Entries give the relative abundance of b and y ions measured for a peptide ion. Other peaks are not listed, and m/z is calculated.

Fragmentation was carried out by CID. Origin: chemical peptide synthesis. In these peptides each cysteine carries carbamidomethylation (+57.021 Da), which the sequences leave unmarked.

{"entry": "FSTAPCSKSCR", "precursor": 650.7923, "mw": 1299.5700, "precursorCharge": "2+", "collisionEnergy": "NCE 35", "mz_array": [894.392, 447.700, 533.742, 577.258, 550.277, 483.218, 637.309, 797.339, 965.429, 422.182, 563.736, 1066.477, 336.155, 966.435, 1126.466, 399.173, 407.193, 235.108, 335.150, 440.205, 664.276, 319.158], "intensity_array": [1000, 350, 250, 150, 140, 130, 90, 70, 70, 60, 60, 60, 50, 40, 40, 30, 30, 20, 20, 20, 20, 10], "ion": ["y7+", "y7++", "y9++", "y10++", "y4+", "y8++", "y5+", "y6+", "y8+", "y3+", "b10++", "y9+", "b3+", "b9+", "b10+", "y6++", "b4+", "b2+", "y2+", "b8++", "b6+", "y5++"]}

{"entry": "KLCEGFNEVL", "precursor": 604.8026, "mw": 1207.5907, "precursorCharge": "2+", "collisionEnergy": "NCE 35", "mz_array": [539.255, 978.435, 489.721, 1077.503, 531.260, 474.256, 735.349, 402.217, 588.281, 849.392, 231.170, 807.388, 360.213, 967.419, 425.200, 678.346, 1080.503], "intensity_array": [1000, 220, 180, 100, 90, 80, 70, 40, 40, 40, 30, 30, 20, 20, 10, 10, 10], "ion": ["b9++", "b8+", "b8++", "b9+", "b4+", "y4+", "b6+", "b3+", "b5+", "b7+", "y2+", "y7+", "y3+", "y8+", "b7++", "y6+", "y9+"]}

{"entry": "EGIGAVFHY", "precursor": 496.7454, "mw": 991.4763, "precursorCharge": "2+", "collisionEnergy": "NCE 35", "mz_array": [565.277, 466.208, 693.336, 403.713, 636.314, 319.140, 300.155, 428.214, 674.351, 182.081, 187.071, 527.282, 806.420, 283.142, 318.661, 406.208, 432.224, 811.410, 347.171, 357.177], "intensity_array": [1000, 730, 480, 200, 190, 140, 90, 40, 40, 30, 30, 30, 30, 20, 20, 20, 20, 20, 10, 10], "ion": ["y4+", "y3+", "y6+", "y7++", "y5+", "y2+", "b3+", "b5+", "b7+", "y1+", "b2+", "b6+", "y7+", "y4++", "y5++", "b8++", "y8++", "b8+", "y6++", "b4+"]}

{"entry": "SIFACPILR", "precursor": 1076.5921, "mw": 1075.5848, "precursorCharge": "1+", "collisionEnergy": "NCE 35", "mz_array": [498.340, 401.287, 789.396, 658.370, 876.476, 729.408, 902.480, 989.560, 419.229, 348.192, 676.312, 579.260], "intensity_array": [1000, 458, 431, 417, 375, 361, 264, 236, 194, 97, 69, 56], "ion": ["y4+", "y3+", "b7+", "y5+", "y7+", "y6+", "b8+", "y8+", "b4+", "b3+", "b6+", "b5+"]}

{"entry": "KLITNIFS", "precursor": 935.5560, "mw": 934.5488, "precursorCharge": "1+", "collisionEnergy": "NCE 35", "mz_array": [830.513, 683.445, 570.361, 355.270, 456.318, 581.293, 807.461, 694.377], "intensity_array": [1000, 820, 100, 40, 40, 30, 30, 20], "ion": ["b7+", "b6+", "b5+", "b3+", "b4+", "y5+", "y7+", "y6+"]}

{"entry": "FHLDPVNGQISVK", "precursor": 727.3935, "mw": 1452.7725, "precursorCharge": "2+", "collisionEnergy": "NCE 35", "mz_array": [941.541, 1169.652, 285.135, 1056.568, 513.246, 709.367, 654.341, 398.219, 1121.574, 333.213, 631.377, 1307.674, 604.807, 745.420, 823.410, 1008.490, 412.208, 446.297, 528.788, 1208.606, 610.298], "intensity_array": [1000, 613, 500, 500, 452, 403, 323, 290, 97, 81, 81, 65, 48, 48, 48, 48, 32, 32, 32, 32, 16], "ion": ["y9+", "y11+", "b2+", "y10+", "b4+", "b6+", "b12++", "b3+", "b10+", "y3+", "y6+", "b12+", "b11++", "y7+", "b7+", "b9+", "b7++", "y4+", "y10++", "b11+", "b5+"]}

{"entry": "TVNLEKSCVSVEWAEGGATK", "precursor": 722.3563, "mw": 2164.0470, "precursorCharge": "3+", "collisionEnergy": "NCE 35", "mz_array": [673.835, 982.973, 633.320, 819.400, 562.283, 948.442, 1009.978, 925.951, 433.241, 802.393, 766.874, 685.388, 866.914, 959.454, 474.725, 567.775, 609.313, 895.425, 559.779, 869.409, 1031.519, 617.309, 1032.507, 248.160, 516.263, 697.324, 1217.620, 376.219, 557.293, 1047.510, 1134.543, 410.203, 1346.662, 315.166, 428.250, 1118.551, 466.729, 772.420, 923.936, 932.451, 386.714, 524.259, 343.198, 317.164, 1532.741], "intensity_array": [1000, 918, 712, 685, 671, 575, 479, 438, 425, 411, 370, 356, 274, 260, 205, 192, 192, 192, 178, 178, 178, 164, 164, 137, 137, 137, 123, 110, 110, 110, 110, 96, 96, 82, 82, 68, 55, 55, 55, 55, 41, 41, 27, 14, 14], "ion": ["b12++", "y18++", "y7+", "y8+", "y6+", "y9+", "b19++", "y17++", "y5+", "b14++", "b13++", "b6+", "b15++", "b18++", "y9++", "y11++", "b11++", "b16++", "b10++", "y16++", "b9+", "y12++", "y19++", "y2+", "b9++", "y13++", "b11+", "y4+", "b5+", "y10+", "y11+", "y8++", "b12+", "b3+", "b4+", "b10+", "b8++", "b7+", "b17++", "b8+", "b7++", "y10++", "b6++", "y7++", "b13+"]}

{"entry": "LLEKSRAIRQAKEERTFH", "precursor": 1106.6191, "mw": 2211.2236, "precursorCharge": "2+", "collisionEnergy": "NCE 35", "mz_array": [1029.084, 1067.668, 929.014, 1523.902, 689.337, 1394.859, 1017.511, 560.294, 818.379, 905.026, 821.450, 911.567, 826.976, 1652.944, 762.454, 1485.792, 534.338, 946.474, 1145.570, 993.535, 727.446, 743.400, 1195.727, 404.193], "intensity_array": [1000, 337, 288, 288, 250, 200, 188, 162, 100, 100, 88, 88, 75, 75, 62, 62, 50, 50, 50, 38, 25, 25, 25, 12], "ion": ["b17++", "b9+", "y15++", "b13+", "y5+", "b12+", "y8+", "y4+", "y6+", "b15++", "y13++", "b8+", "b14++", "b14+", "b13++", "y12+", "b9++", "y7+", "y9+", "y16++", "b6+", "y12++", "b10+", "y3+"]}

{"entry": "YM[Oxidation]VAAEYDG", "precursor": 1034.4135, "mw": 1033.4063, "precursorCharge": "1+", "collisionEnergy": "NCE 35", "mz_array": [959.382, 844.355, 681.291, 552.249, 724.315, 481.212, 625.246, 410.174, 554.209, 311.106, 871.350, 354.130, 483.172], "intensity_array": [1000, 940, 610, 190, 180, 120, 70, 60, 50, 20, 20, 10, 10], "ion": ["b8+", "b7+", "b6+", "b5+", "y7+", "b4+", "y6+", "b3+", "y5+", "b2+", "y8+", "y3+", "y4+"]}